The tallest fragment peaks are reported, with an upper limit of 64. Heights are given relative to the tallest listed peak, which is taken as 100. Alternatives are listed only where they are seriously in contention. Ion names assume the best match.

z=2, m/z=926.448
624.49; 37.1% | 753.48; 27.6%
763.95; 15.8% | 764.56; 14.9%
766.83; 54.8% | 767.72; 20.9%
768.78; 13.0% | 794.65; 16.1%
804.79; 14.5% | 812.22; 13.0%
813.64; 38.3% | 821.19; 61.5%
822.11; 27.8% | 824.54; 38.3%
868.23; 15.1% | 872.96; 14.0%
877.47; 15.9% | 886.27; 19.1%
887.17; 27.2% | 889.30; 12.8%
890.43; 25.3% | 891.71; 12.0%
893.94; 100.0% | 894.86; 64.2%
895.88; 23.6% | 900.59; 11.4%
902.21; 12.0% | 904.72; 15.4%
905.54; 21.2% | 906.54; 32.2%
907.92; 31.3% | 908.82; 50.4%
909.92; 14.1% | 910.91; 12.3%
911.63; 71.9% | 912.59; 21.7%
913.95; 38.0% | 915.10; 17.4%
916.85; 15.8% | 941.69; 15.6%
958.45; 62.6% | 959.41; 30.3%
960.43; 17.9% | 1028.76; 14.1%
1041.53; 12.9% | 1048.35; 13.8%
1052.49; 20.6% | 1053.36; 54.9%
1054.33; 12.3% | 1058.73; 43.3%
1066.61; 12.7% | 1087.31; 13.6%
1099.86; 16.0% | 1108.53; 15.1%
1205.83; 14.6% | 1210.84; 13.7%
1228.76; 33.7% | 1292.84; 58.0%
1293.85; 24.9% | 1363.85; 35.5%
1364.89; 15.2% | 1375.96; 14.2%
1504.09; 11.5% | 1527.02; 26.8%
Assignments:
624.49: y5
753.48: y6
794.65: b7
813.64: y14++
824.54: y7
911.63: y8
912.59: y8 M+1
941.69: b8
1028.76: b9
1058.73: y9
1099.86: b10
1205.83: y10
1210.84: b11-H2O
1228.76: b11
1292.84: y11
1293.85: y11 M+1
1363.85: y12
1364.89: y12 M+1
1375.96: b12
Candidate: ILVYASM(+15.99)FSAEFQDSK
Assignment confidence: 0.99
Next best: none close
Elemental formula: C84H126N18O27S | Calculated monoisotopic mass: 1850.8761 Da | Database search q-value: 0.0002 | Precursor neutral mass: 1850.881 Da | Order taken from the database: V3-Y4, Q13-K16

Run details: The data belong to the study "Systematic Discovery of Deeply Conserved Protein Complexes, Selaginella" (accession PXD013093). The material is from Selaginella moellendorffii. The sample: run type: fraction series; material: green tissue; extract: native protein extract, size exclusion chromatography; fraction: SEC fraction 23. Protease: trypsin. Note that the instrument was Orbitrap Fusion Lumos. MS2 resolution: low (0.5 m/z tolerance).